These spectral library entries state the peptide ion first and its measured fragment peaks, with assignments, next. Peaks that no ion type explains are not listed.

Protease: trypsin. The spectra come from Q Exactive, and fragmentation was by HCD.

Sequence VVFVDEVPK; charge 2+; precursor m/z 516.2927
120.081;67 = imm F,
129.102;14 = y1-H2O,
130.086;6 = y1-NH3,
147.113;12 = y1,
171.149;100 = a2,
199.144;23 = b2,
215.102;5 = int(VD),
219.149;24 = int(VF-CO),
226.155;11 = y2-H2O,
227.138;1 = y2-NH3,
229.118;2 = int(EV),
244.165;67 = y2,
245.076;19 = int(DE),
247.144;13 = int(VF),
343.233;5 = y3,
344.144;18 = int(VDE),
346.210;2 = b3,
362.169;13 = int(FVD),
443.213;2 = int(VDEV),
491.213;23 = int(FVDE),
587.304;9 = y5,
686.371;10 = y6,
833.433;16 = y7
Est. probability: 0.99

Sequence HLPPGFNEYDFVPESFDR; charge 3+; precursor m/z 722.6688
102.055;9 = imm E,
110.071;26 = imm H,
120.080;92 = imm F,
136.075;100 = imm Y,
175.118;29 = y1,
199.107;12 = int(PE-CO),
223.155;12 = a2,
227.100;16 = int(PE),
251.149;14 = b2,
273.118;9 = y2-NH3,
502.275;8 = b5,
524.243;20 = y4,
642.281;11 = int(PPGFNE),
649.340;10 = b6,
653.285;10 = y5,
750.337;94 = y6,
763.381;8 = b7,
849.406;7 = y7,
892.418;5 = b8,
996.462;4 = y8,
1111.491;10 = y9,
1170.507;10 = b10,
1317.563;7 = b11
Est. probability: 0.99

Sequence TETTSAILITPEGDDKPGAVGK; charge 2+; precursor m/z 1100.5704
129.102;48 = y1-H2O,
147.112;23 = y1,
187.143;26 = int(IT-CO),
203.101;16 = a2,
204.133;14 = y2,
215.137;25 = int(IT),
231.096;18 = b2,
314.134;15 = b3-H2O,
332.144;14 = b3,
415.180;19 = b4-H2O,
528.313;90 = y6,
573.248;52 = b6-H2O,
591.255;20 = b6,
642.265;19 = int(PEGDDK),
656.401;47 = y7,
686.330;62 = b7-H2O,
704.337;28 = b7,
943.466;18 = y10,
1169.582;100 = y12,
1270.606;64 = y13,
1383.684;62 = y14,
1496.760;50 = y15
Est. probability: 0.99